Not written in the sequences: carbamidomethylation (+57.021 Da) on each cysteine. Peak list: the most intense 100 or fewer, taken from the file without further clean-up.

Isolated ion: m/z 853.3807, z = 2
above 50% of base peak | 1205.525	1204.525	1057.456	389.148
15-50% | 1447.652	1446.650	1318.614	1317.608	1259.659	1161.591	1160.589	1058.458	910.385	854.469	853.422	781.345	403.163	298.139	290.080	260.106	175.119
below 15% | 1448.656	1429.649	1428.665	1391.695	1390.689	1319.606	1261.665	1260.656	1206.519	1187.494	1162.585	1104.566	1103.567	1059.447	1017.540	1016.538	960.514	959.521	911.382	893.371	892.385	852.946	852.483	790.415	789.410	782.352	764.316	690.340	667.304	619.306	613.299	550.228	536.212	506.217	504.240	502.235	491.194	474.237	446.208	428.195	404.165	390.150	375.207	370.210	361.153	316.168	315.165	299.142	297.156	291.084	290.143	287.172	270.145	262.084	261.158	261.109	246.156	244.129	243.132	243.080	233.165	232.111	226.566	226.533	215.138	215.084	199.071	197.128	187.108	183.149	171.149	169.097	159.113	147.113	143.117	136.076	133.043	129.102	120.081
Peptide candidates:
#1 VCEIFFENYEEAR - 0.99
Chemical formula: C76H108N18O25S
Theoretical neutral mass: 1704.7454 Da
Error: +0.9 ppm
Bond coverage: 10 of 12
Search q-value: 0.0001
From protein: Response regulator containing a CheY-like receiver domain and an HD-GYP domain (Ferpe_1933, H9UEN9)
Order taken from the database: V1-C2
Peak identities: 175.119 y1, 246.156 y2, 504.240 y4, 667.304 y5, 781.345 y6, 910.385 y7, 1057.456 y8, 1204.525 y9, 1317.608 y10, 1446.650 y11, 260.106 b2, 389.148 b3, 502.235 b4, 764.316 y6-17, 892.385 y7-18, 1187.494 y9-17, 232.111 a2, 361.153 a3, 474.237 a4, 215.138 internal-EI-28, 233.165 internal-IF-28, 243.132 internal-EI, 261.158 internal-IF, 262.084 internal-CE-28, 290.080 internal-CE, 403.163 internal-CEI, 550.228 internal-CEIF, 120.081 F immonium, 133.043 C(cam) immonium, 136.076 Y immonium, 261.109 b2 isotope, 291.084 internal-CE isotope, 390.150 b3 isotope, 404.165 internal-CEI isotope, 782.352 y6 isotope, 911.382 y7 isotope, 1058.458 y8 isotope, 1205.525 y9 isotope, 1206.519 y9 2nd isotope, 1318.614 y10 isotope, 1319.606 y10 2nd isotope, 1447.652 y11 isotope, 1448.656 y11 2nd isotope
Probable second peptide in the scan: SVGAMVGSGGIVAITDDR (2+, m/z 852.93): 187.108 b2, 244.129 b3, 290.143 y2, 315.165 b4, 446.208 b5, 506.217 y4, 619.306 y5, 690.340 y6, 789.410 y7, 1016.538 y10, 1103.567 y11, 1160.589 y12, 1259.659 y13, 1390.689 y14

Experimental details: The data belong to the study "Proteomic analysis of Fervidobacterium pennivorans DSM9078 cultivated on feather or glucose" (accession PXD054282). Sample source (organism): Fervidobacterium pennivorans DSM 9078. Proteins were proteolysed with trypsin. The measurements were made on Orbitrap Exploris 480.